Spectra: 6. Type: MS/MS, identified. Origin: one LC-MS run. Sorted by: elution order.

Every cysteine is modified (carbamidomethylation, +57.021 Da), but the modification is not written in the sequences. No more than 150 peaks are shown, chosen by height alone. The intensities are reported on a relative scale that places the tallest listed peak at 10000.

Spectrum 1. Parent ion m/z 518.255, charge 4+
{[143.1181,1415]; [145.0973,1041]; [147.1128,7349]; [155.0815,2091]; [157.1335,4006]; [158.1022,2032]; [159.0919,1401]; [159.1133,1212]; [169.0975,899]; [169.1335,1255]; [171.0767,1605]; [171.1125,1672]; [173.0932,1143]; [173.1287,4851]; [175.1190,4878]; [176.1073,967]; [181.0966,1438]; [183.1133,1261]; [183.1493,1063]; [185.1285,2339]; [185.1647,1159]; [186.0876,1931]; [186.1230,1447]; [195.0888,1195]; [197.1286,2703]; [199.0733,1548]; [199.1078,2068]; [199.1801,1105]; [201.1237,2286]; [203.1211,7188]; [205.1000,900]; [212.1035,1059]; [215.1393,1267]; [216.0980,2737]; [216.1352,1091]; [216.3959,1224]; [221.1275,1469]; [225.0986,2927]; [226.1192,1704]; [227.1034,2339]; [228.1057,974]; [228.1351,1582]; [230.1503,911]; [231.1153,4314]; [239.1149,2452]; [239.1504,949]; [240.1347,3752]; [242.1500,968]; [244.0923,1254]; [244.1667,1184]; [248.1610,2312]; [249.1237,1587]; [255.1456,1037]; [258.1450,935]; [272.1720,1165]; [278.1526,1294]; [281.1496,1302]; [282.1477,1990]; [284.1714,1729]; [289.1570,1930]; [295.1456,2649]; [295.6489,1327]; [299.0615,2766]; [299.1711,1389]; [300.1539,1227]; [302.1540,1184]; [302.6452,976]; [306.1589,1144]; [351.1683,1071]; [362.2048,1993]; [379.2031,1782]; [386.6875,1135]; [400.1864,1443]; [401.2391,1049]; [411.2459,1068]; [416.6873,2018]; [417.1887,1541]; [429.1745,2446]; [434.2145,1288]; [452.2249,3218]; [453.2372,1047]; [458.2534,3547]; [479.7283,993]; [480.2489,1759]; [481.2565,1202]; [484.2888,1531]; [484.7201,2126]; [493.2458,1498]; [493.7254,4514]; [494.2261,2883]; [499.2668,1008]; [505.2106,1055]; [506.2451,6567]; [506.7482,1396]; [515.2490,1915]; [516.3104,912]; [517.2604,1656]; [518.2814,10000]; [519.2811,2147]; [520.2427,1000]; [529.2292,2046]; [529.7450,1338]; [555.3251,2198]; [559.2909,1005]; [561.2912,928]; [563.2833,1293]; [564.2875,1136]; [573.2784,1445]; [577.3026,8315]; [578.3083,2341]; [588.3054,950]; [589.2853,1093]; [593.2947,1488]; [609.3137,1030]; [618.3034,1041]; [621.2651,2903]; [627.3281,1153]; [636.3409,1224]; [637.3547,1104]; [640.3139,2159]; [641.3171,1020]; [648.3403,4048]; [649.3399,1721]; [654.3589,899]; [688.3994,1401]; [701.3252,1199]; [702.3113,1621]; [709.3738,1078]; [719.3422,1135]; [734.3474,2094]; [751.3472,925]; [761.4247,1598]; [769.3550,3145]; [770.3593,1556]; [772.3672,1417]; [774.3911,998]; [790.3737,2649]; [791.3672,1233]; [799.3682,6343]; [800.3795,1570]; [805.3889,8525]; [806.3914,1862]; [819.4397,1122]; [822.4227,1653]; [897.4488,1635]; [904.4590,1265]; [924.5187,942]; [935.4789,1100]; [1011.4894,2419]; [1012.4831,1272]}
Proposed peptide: HSGIGHEGGPGALKEFMNTK via the M+3 peak
Est. probability: 0.90
Could also be: none in contention
Theoretical neutral mass: 2066.0004 Da; Matched intensity: 18%; Bonds covered: 12 of 19; Precursor neutral mass: 2068.991 Da (M+3 peak)
Ion assignments: 147.1128 y1 | 173.0932 y3-NH3²⁺ | 225.0986 b2 | 230.1503 y2-H2O | 248.1610 y2 | 295.1456 b6²⁺ | 295.6489 b6²⁺ M+1 | 362.2048 y3 | 416.6873 b9²⁺ | 417.1887 b9²⁺ M+1 | 434.2145 b5-H2O | 452.2249 b5 | 484.7201 b11-H2O²⁺ | 493.2458 y4 | 493.7254 b11²⁺ | 494.2261 b11²⁺ M+1 | 520.2427 b12-H2O²⁺ | 561.2912 y10-NH3²⁺ | 589.2853 b6 | 640.3139 y5 | 641.3171 y5 M+1 | 751.3472 y6-H2O | 769.3550 y6 | 770.3593 y6 M+1 | 897.4488 y7

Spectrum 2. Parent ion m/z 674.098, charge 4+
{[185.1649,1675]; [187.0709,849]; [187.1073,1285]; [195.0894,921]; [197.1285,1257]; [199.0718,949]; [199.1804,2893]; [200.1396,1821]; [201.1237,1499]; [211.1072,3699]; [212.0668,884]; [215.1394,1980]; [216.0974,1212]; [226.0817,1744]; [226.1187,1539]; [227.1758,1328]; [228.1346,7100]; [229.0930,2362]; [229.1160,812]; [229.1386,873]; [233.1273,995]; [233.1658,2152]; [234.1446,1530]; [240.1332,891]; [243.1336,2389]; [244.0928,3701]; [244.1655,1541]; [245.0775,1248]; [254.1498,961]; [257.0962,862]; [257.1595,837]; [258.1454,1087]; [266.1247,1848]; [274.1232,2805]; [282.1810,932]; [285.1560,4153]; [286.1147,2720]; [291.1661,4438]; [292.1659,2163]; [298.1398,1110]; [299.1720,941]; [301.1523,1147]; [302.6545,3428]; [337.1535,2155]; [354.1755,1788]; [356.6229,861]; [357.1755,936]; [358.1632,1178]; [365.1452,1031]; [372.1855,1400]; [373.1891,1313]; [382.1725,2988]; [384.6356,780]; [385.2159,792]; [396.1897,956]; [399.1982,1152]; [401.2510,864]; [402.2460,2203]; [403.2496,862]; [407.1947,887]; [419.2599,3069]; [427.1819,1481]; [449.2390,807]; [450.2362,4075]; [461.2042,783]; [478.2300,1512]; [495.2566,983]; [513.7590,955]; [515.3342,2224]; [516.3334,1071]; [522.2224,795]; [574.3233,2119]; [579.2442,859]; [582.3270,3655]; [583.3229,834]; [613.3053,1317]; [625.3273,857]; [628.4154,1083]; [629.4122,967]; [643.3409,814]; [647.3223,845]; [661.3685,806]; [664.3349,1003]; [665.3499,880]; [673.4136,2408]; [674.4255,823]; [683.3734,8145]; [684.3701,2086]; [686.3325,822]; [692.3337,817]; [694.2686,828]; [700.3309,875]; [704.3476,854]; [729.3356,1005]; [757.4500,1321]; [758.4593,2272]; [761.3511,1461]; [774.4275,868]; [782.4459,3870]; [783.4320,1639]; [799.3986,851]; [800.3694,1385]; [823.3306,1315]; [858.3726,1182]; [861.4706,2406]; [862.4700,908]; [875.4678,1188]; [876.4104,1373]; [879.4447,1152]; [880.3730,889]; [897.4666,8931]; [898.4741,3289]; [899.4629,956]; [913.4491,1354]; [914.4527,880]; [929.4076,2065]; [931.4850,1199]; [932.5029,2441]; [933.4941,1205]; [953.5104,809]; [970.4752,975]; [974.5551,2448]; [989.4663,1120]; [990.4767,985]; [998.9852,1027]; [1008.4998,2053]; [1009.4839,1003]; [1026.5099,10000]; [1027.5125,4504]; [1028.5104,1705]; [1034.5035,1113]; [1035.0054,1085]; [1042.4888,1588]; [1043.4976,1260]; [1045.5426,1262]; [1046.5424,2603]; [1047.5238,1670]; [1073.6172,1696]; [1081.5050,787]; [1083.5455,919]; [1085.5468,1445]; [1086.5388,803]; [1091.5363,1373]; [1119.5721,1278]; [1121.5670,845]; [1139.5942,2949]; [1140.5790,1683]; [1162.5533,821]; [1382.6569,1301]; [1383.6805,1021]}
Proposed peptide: LNNGLIAGHAYSVNELEDVTYKGSK via the M+1 peak
Est. probability: 0.98
Could also be: none in contention
Theoretical neutral mass: 2691.3504 Da; Matched intensity: 40%; Bonds covered: 14 of 24; Precursor neutral mass: 2692.363 Da (M+1 peak)
Ion assignments: 200.1396 a2 | 211.1072 b2-NH3 | 228.1346 b2 | 229.1386 b2 M+1 | 234.1446 y2 | 266.1247 int(AGH) | 285.1560 int(NGL) | 286.1147 int(NNG) | 291.1661 y3 | 301.1523 int(SVN) | 357.1755 int(NEL) | 358.1632 int(LED) | 382.1725 b4-NH3 | 399.1982 b4 | 401.2510 y4-H2O | 419.2599 y4 | 449.2390 y8²⁺ | 450.2362 int(TYKG) | 495.2566 b5-NH3 | 513.7590 y9²⁺ | 582.3270 y5 | 647.3223 y17³⁺ | 683.3734 y6 | 704.3476 b14-NH3²⁺ | 782.4459 y7 | 897.4666 y8 | 898.4741 y8 M+1 | 970.4752 y17²⁺ | 998.9852 y18²⁺ | 1008.4998 y9-H2O | 1009.4839 y9-NH3 | 1026.5099 y9 | 1027.5125 y9 M+1 | 1028.5104 y9 M+2 | 1034.5035 y19²⁺ | 1035.0054 y19²⁺ M+1 | 1139.5942 y10

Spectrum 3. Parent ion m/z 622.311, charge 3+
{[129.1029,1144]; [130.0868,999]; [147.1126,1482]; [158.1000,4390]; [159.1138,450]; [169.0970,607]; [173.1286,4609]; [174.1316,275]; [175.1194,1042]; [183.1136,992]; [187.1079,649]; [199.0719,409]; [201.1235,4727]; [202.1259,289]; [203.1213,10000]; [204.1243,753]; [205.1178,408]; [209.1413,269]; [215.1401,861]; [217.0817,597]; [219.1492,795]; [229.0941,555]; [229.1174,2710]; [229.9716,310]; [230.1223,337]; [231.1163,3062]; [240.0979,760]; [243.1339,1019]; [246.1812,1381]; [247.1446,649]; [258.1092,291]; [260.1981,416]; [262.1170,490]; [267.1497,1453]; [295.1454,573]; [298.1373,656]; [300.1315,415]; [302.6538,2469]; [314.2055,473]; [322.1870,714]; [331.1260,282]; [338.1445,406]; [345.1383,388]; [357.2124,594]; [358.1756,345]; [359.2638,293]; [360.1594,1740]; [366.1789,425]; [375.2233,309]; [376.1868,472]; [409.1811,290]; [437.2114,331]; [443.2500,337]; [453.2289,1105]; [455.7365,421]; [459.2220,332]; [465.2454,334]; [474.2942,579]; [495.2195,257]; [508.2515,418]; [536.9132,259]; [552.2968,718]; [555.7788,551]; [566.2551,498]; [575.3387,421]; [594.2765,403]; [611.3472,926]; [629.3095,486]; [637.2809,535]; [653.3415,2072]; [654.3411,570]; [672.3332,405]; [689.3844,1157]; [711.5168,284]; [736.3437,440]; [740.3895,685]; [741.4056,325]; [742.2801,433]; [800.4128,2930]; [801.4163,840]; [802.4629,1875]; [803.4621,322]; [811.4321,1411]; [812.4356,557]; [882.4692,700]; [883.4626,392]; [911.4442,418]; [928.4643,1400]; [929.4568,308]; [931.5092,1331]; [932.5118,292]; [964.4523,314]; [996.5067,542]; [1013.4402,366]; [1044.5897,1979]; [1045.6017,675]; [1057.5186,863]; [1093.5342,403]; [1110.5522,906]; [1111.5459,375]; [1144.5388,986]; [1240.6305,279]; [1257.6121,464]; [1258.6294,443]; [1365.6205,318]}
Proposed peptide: MVEVFFNNAAEHVEVK via the M+2 peak
Est. probability: 0.99
Could also be: none in contention
Theoretical neutral mass: 1861.9033 Da; Matched intensity: 36%; Bonds covered: 14 of 15; Precursor neutral mass: 1863.911 Da (M+2 peak)
Ion assignments: 129.1029 y1-H2O | 130.0868 y1-NH3 | 147.1126 y1 | 203.1213 a2 | 204.1243 a2 M+1 | 231.1163 b2 | 246.1812 y2 | 300.1315 int(NNA) | 338.1445 int(AEH) | 357.2124 y3-H2O | 358.1756 int(EVF-H2O) | 360.1594 b3 | 366.1789 int(EHV) | 375.2233 y3 | 376.1868 int(EVF) | 409.1811 int(AAEH) | 437.2114 int(AEHV) | 459.2220 b4 | 465.2454 int(HVEV) | 474.2942 y4 | 495.2195 int(EHVE) | 508.2515 int(VFFN) | 555.7788 y10²⁺ | 611.3472 y5 | 629.3095 y11²⁺ | 736.3437 b13-NH3²⁺ | 740.3895 y6 | 811.4321 y7 | 812.4356 y7 M+1 | 882.4692 y8 | 996.5067 y9 | 1093.5342 y10-NH3 | 1110.5522 y10 | 1111.5459 y10 M+1 | 1257.6121 y11

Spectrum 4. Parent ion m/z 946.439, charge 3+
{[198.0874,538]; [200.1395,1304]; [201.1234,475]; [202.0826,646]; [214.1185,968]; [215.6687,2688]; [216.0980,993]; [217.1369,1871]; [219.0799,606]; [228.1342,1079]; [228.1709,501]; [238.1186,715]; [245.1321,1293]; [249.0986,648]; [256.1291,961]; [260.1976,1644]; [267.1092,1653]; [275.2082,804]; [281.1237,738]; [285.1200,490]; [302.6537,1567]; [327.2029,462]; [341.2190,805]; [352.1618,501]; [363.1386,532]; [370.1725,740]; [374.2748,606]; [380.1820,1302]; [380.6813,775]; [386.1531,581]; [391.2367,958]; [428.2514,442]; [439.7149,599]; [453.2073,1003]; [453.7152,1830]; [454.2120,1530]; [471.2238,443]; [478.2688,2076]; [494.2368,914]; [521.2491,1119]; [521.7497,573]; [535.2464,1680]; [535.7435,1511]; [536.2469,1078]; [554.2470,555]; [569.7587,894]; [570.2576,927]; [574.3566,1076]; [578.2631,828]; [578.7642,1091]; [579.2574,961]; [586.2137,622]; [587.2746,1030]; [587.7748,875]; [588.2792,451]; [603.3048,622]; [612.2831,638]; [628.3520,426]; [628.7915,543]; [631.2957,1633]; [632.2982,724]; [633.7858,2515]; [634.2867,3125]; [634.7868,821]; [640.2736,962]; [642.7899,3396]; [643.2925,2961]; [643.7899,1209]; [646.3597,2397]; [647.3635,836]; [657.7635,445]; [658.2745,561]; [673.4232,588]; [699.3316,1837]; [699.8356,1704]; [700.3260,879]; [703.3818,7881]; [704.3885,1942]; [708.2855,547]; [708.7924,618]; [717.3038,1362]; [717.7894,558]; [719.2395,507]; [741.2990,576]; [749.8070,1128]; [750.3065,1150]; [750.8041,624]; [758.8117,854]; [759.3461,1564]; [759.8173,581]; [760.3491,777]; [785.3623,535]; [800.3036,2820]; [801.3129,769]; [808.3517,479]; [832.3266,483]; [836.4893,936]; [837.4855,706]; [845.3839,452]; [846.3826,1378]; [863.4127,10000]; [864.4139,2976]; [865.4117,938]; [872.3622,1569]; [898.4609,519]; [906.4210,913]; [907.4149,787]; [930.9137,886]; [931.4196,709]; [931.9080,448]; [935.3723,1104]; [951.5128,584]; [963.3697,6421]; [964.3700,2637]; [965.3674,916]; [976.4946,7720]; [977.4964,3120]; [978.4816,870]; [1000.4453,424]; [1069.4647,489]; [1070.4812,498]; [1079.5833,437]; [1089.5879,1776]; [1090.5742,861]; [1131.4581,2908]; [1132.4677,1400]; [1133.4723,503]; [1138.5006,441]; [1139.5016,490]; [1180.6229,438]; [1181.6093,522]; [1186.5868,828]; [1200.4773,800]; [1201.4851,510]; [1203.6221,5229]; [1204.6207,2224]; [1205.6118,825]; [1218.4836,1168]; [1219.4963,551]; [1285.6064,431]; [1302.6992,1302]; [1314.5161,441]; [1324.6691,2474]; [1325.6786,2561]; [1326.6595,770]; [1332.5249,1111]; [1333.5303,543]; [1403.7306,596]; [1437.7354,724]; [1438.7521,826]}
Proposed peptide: MLEEHCYPASNTTVNLLCGPASMLK via the M+1 peak
Est. probability: 0.85
Could also be: MLEEHCYPASN(deam)TTVNLLCGPASMLK (0.10)
A deamidated peptide is hard to tell from a heavier isotope of the unmodified one.
Theoretical neutral mass: 2835.3064 Da; Matched intensity: 55%; Bonds covered: 18 of 24; Precursor neutral mass: 2836.295 Da (M+1 peak)
Ion assignments, assuming the first: 198.0874 int(NT-H2O) | 200.1395 int(NL-CO) | 201.1234 int(TV) | 202.0826 int(SN) | 214.1185 int(VN) | 216.0980 int(NT) | 217.1369 a2 | 219.0799 int(SM) | 228.1342 int(NL) | 238.1186 int(PAS-H2O) | 245.1321 b2 | 249.0986 int(EH-H2O) | 256.1291 int(PAS) | 260.1976 y2 | 267.1092 int(EH) | 327.2029 int(VNL) | 341.2190 int(NLL) | 370.1725 int(PASN) | 391.2367 y3 | 428.2514 int(TVNL) | 478.2688 y4 | 612.2831 a5 | 628.3520 y6-H2O | 640.2736 b5 | 646.3597 y6 | 647.3635 y6 M+1 | 657.7635 b11-H2O²⁺ | 703.3818 y7 | 704.3885 y7 M+1 | 708.2855 b12-H2O²⁺ | 708.7924 b12-H2O²⁺ M+1 | 717.3038 b12²⁺ | 758.8117 b13-H2O²⁺ | 800.3036 b6 | 801.3129 b6 M+1 | 808.3517 b14-H2O²⁺ | 846.3826 y8-NH3 | 863.4127 y8 | 864.4139 y8 M+1 | 865.4117 y8 M+2 | 930.9137 b16²⁺ | 931.4196 b16²⁺ M+1 | 935.3723 a7 | 963.3697 b7 | 964.3700 b7 M+1 | 965.3674 b7 M+2 | 976.4946 y9 | 977.4964 y9 M+1 | 1089.5879 y10 | 1131.4581 b9 | 1132.4677 b9 M+1 | 1133.4723 b9 M+2 | 1186.5868 y11-NH3 | 1200.4773 b10-H2O | 1201.4851 b10-H2O M+1 | 1203.6221 y11 | 1204.6207 y11 M+1 | 1218.4836 b10 | 1219.4963 b10 M+1 | 1302.6992 y12 | 1314.5161 b11-H2O | 1332.5249 b11 | 1333.5303 b11 M+1 | 1403.7306 y13

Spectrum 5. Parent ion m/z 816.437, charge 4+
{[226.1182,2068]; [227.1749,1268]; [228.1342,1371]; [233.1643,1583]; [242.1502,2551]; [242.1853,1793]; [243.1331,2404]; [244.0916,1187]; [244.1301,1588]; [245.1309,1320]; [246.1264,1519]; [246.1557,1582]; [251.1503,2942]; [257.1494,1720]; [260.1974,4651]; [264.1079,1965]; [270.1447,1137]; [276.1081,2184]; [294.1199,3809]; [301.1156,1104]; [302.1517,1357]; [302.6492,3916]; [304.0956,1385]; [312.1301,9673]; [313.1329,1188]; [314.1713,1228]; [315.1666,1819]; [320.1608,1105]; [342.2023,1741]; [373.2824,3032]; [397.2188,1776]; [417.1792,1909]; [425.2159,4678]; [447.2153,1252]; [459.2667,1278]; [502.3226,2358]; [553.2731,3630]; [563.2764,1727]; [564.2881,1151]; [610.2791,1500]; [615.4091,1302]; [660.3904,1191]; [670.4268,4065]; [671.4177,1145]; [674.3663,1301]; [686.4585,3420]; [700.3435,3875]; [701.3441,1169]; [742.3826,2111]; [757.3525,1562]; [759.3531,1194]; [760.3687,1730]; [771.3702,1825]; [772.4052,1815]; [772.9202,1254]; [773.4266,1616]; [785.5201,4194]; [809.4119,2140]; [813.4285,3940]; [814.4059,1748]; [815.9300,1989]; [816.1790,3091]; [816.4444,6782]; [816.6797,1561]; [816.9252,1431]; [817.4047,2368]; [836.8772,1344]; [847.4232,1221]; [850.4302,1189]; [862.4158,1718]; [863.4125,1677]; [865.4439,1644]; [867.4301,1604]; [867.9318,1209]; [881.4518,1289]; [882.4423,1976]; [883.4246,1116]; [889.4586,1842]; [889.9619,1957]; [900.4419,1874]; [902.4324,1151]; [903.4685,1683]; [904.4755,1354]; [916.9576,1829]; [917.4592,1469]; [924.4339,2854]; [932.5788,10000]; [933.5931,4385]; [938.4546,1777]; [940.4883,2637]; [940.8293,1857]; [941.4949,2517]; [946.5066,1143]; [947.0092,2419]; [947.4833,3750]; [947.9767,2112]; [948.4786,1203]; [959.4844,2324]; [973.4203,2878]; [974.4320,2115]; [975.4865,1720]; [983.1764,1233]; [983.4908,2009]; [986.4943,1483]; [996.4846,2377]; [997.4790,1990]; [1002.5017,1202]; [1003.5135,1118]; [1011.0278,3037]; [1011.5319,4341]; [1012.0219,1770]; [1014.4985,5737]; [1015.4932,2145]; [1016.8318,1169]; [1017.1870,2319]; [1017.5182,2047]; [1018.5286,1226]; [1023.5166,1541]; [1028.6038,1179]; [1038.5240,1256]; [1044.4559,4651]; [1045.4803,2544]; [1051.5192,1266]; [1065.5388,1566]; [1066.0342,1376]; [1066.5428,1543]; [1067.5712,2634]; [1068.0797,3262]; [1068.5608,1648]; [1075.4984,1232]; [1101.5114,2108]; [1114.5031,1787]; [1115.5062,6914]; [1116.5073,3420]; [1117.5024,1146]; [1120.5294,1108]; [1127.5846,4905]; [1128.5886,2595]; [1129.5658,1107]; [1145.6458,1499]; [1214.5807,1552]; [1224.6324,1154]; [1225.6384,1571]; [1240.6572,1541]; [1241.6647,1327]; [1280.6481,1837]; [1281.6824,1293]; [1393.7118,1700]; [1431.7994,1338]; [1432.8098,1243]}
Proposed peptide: SSHLQFLSNILKDSEASNNDKFVALELLK via the M+2 peak
Est. probability: 0.95
Could also be: none in contention
Theoretical neutral mass: 3259.7089 Da; Matched intensity: 40%; Bonds covered: 19 of 28; Precursor neutral mass: 3261.719 Da (M+2 peak)
Ion assignments: 242.1853 y2-H2O | 260.1974 y2 | 294.1199 b3-H2O | 312.1301 b3 | 313.1329 b3 M+1 | 314.1713 int(ALE) | 315.1666 int(LSN) | 373.2824 y3 | 397.2188 a4 | 425.2159 b4 | 502.3226 y4 | 553.2731 b5 | 564.2881 b10²⁺ | 615.4091 y5 | 674.3663 y18³⁺ | 686.4585 y6 | 700.3435 b6 | 701.3441 b6 M+1 | 772.9202 y14-NH3²⁺ | 773.4266 y14-NH3²⁺ M+1 | 785.5201 y7 | 813.4285 b7 | 815.9300 prec⁴⁺ | 816.1790 prec⁴⁺ M+1 | 850.4302 b15²⁺ | 882.4423 b8-H2O | 883.4246 b8-NH3 | 889.4586 y16²⁺ | 889.9619 y16²⁺ M+1 | 900.4419 b8 | 932.5788 y8 | 938.4546 y17-NH3²⁺ | 986.4943 b18²⁺ | 996.4846 b9-H2O | 997.4790 b9-H2O M+1 | 1002.5017 y18-NH3²⁺ | 1011.0278 y18²⁺ | 1011.5319 y18²⁺ M+1 | 1014.4985 b9 | 1015.4932 b9 M+1 | 1067.5712 y19²⁺ | 1068.0797 y19²⁺ M+1 | 1127.5846 b10 | 1128.5886 b10 M+1 | 1224.6324 y22²⁺ | 1240.6572 b11 | 1241.6647 b11 M+1

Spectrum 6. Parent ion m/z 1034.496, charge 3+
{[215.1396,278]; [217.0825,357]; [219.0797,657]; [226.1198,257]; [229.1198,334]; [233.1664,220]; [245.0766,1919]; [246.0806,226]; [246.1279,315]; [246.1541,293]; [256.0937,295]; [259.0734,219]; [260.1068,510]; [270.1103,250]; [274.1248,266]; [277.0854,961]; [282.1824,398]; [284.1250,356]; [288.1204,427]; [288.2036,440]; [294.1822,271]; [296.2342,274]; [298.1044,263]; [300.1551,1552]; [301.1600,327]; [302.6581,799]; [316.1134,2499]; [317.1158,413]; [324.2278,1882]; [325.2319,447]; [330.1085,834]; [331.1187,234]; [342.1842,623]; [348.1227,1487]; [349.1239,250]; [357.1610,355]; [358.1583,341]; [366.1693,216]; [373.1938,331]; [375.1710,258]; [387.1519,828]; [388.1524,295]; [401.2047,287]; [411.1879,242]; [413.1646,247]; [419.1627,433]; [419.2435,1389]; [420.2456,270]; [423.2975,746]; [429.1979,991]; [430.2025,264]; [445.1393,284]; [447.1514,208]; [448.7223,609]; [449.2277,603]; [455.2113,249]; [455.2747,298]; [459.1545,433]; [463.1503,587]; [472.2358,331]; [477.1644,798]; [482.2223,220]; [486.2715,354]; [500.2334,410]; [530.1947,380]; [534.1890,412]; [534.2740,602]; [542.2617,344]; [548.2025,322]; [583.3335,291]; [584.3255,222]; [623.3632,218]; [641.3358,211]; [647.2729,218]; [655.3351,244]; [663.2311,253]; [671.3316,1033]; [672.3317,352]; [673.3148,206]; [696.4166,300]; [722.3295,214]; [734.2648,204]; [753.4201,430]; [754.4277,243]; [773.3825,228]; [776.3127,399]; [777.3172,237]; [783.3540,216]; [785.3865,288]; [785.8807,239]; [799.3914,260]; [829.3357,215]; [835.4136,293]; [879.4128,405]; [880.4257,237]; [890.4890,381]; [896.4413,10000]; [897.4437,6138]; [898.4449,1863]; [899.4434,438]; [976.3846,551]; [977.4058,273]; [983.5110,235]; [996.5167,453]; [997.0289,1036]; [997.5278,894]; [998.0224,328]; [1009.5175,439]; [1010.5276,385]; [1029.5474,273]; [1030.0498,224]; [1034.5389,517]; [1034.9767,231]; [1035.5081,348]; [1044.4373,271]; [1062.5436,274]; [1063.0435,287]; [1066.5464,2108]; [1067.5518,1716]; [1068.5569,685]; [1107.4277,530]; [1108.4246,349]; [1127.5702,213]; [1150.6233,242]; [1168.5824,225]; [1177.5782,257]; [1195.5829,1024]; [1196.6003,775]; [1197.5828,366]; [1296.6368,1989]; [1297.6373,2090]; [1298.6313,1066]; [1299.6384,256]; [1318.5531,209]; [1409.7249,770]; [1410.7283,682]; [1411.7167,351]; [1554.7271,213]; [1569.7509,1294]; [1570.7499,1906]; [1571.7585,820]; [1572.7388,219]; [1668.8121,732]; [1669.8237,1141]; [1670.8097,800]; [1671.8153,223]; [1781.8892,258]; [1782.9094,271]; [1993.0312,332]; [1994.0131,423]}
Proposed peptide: AIDEAM(ox)EAEMPLIVCITEGIPQHDMIR via the M+3 peak
Est. probability: 0.99
Could also be: none in contention
Theoretical neutral mass: 3097.4593 Da; Matched intensity: 75%; Bonds covered: 21 of 26; Precursor neutral mass: 3100.466 Da (M+3 peak)
Ion assignments: 215.1396 int(IT) | 217.0825 int(DE-CO) | 219.0797 int(AM(ox)) | 226.1198 int(PQ) | 229.1198 int(ID) | 245.0766 int(DE) | 246.0806 int(DE) M+1 | 259.0734 int(M(ox)E-H2O) | 260.1068 int(VC) | 270.1103 int(TEG-H2O) | 277.0854 int(M(ox)E) | 288.1204 int(TEG) | 288.2036 y2 | 298.1044 int(DEA-H2O) | 300.1551 b3 | 301.1600 b3 M+1 | 316.1134 int(DEA) | 317.1158 int(DEA) M+1 | 324.2278 int(PLI) | 325.2319 int(PLI) M+1 | 342.1842 int(MPL) | 348.1227 int(EAM(ox)) | 349.1239 int(EAM(ox)) M+1 | 357.1610 int(CIT-H2O) | 358.1583 int(IDE) | 375.1710 int(CIT) | 401.2047 a4 | 411.1879 b4-H2O | 419.1627 int(AM(ox)EA) | 419.2435 y3 | 420.2456 y3 M+1 | 423.2975 int(PLIV) | 429.1979 b4 | 430.2025 b4 M+1 | 448.7223 y7²⁺ | 449.2277 y7²⁺ M+1 | 463.1503 int(DEAM(ox)) | 477.1644 int(EAM(ox)E) | 482.2223 b5-H2O | 486.2715 int(LIVC) | 500.2334 b5 | 534.2740 y4 | 647.2729 b6 | 671.3316 y5 | 672.3317 y5 M+1 | 722.3295 int(PQHDMI) | 776.3127 b7 | 777.3172 b7 M+1 | 783.3540 b8-CH4SO | 785.3865 y13²⁺ | 799.3914 y6 | 829.3357 b8-H2O | 879.4128 y7-NH3 | 896.4413 y7 | 897.4437 y7 M+1 | 898.4449 y7 M+2 | 899.4434 y7 M+3 | 976.3846 b9 | 996.5167 y17²⁺ | 1009.5175 y8 | 1010.5276 y8 M+1 | 1066.5464 y9 | 1067.5518 y9 M+1 | 1068.5569 y9 M+2 | 1107.4277 b10 | 1108.4246 b10 M+1 | 1177.5782 y10-H2O | 1195.5829 y10 | 1296.6368 y11 | 1297.6373 y11 M+1 | 1298.6313 y11 M+2 | 1299.6384 y11 M+3 | 1409.7249 y12 | 1410.7283 y12 M+1 | 1569.7509 y13 | 1570.7499 y13 M+1 | 1571.7585 y13 M+2 | 1668.8121 y14 | 1669.8237 y14 M+1 | 1781.8892 y15

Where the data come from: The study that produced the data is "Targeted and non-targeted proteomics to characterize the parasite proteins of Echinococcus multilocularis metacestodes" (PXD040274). The sample material stems from Echinococcus multilocularis. Experimental condition: material: metacestode vesicle tissue; method: nanoLC C18, Q Exactive, data-dependent label-free. Peptides were produced with trypsin as the protease. The experiment used HCD for fragmentation.